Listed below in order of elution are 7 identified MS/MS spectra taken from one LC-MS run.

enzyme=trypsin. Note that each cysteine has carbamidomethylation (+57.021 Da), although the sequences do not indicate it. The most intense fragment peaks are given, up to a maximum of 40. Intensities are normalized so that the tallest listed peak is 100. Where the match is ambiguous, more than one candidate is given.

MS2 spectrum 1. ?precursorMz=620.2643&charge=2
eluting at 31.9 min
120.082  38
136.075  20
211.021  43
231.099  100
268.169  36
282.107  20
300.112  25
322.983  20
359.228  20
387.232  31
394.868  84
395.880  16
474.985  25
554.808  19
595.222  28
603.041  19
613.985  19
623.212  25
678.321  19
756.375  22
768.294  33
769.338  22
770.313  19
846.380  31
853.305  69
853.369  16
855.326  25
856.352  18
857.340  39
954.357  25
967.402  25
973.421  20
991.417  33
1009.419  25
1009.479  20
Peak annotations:
y2 +PD 231.10
y7 853.31
y8 +T 954.36
b8 846.38
b9 +Y 1009.42
y5-H2O 623.21
b3-H2O 268.17
b9-H2O 991.42
Y immonium 136.08
Assignment: ATLTPDSCYPD 90%
Calculated mass: 1238.5125 Da | Intensity explained: 35% | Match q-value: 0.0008

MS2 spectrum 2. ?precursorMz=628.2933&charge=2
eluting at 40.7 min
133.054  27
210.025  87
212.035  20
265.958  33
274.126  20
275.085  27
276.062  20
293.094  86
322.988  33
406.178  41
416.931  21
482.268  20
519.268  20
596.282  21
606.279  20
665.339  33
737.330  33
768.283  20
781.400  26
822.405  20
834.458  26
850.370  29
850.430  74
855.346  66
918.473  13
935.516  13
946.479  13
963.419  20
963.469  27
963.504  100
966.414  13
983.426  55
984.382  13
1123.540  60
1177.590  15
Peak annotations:
y2 +CN 293.09
y3 +L 406.18
y4 +I 519.27
b6 737.33
b7 +I 850.43
b8 +L 963.50
b9 +C 1123.54
y2-H2O 275.09
y2-NH3 276.06
b8-NH3 946.48
Assignment: KFDNTMILCN 99%
Calculated mass: 1254.5737 Da | Intensity explained: 41% | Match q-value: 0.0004

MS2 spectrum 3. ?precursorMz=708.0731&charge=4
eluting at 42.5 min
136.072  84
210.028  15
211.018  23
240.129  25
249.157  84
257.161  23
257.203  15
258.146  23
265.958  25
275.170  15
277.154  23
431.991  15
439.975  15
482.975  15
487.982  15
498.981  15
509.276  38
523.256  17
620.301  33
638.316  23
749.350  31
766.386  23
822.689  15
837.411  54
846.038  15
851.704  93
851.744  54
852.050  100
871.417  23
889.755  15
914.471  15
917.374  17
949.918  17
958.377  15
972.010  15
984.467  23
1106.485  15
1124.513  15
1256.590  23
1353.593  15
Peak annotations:
y2 +QK 275.17
y4 +AY 509.28
y5 +E 638.32
y6 +Q 766.39
y7 +A 837.41
y8 +F 984.47
y11 +ASN 1256.59
y21^3+ 822.69
y22^3+ +S 851.70
b2 +YI 277.15
y2-H2O 257.16
y2-NH3 258.15
y5-H2O 620.30
y6-NH3 749.35
a2 249.16
Assignment: YISEFSCDEGKKEASNFAQEAYQK 90%
Calculated mass: 2828.2599 Da | Intensity explained: 46% | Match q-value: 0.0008

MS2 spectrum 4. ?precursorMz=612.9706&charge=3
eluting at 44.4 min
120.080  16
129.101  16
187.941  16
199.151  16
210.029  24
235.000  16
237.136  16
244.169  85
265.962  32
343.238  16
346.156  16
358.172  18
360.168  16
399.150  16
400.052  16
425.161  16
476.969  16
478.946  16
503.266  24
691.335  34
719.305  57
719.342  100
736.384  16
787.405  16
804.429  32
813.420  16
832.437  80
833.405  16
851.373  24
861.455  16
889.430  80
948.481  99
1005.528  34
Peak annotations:
y2 +PK 244.17
y3 +V 343.24
y6 +ETY 736.38
y8 +PD 948.48
b6 719.34
b6^2+ 360.17
b7 +L 832.44
b8 +G 889.43
y7-H2O 833.41
b2-NH3 237.14
a7 804.43
a8 861.46
F immonium 120.08
Assignment: RPCFSALGPDETYVPK 90%
Calculated mass: 1835.8876 Da | Intensity explained: 57% | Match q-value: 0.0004

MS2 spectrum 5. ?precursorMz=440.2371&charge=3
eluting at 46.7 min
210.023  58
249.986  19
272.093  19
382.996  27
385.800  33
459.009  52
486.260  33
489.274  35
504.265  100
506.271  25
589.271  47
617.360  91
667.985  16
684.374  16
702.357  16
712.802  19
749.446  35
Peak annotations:
y4 504.27
y5 +I 617.36
b5 589.27
b6 +L 702.36
y4-H2O 486.26
Assignment: ILSCDLIEVEK 90%
Calculated mass: 1317.6850 Da | Intensity explained: 45% | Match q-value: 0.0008

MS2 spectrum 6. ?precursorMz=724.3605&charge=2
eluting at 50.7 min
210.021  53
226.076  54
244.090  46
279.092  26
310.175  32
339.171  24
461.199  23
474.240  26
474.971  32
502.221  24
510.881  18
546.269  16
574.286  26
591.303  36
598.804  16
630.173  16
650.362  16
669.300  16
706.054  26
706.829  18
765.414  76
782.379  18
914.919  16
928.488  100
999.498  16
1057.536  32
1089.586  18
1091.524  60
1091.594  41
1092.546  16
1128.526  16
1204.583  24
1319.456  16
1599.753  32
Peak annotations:
y2 +YK 310.18
y7 765.41
y8 +Y 928.49
y9 +Y 1091.52
y9^2+ 546.27
b2 +EN 244.09
b2-H2O 226.08
b3-H2O 339.17
b4-H2O 502.22
Assignment: ENIYYDGLGIYK 90%
Calculated mass: 1446.7031 Da | Intensity explained: 42% | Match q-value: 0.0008

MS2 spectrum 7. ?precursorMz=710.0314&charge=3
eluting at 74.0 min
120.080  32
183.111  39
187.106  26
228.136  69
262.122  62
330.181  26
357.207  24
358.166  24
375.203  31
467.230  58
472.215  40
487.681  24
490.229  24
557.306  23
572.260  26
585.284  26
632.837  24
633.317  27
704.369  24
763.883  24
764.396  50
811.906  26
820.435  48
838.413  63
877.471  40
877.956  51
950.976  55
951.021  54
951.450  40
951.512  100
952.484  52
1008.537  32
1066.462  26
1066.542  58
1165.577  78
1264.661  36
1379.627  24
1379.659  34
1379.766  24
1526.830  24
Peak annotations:
y3 +YER 467.23
y6 +KNE 838.41
y7 +I 951.51
y8 +D 1066.54
y9 +V 1165.58
y10 +V 1264.66
y10^2+ 632.84
y11 +D 1379.66
y12^2+ +F 763.88
y13^2+ +I 820.44
y15^2+ +FN 950.98
b2 +IN 228.14
b3 +F 375.20
y13-NH3^2+ 811.91
b4-NH3 472.22
p-NH3^3+ 704.37
int NIFD 490.23
F immonium 120.08
Assignment: INFNIFDVVDIKNEYER 99%
Calculated mass: 2127.0637 Da | Intensity explained: 53% | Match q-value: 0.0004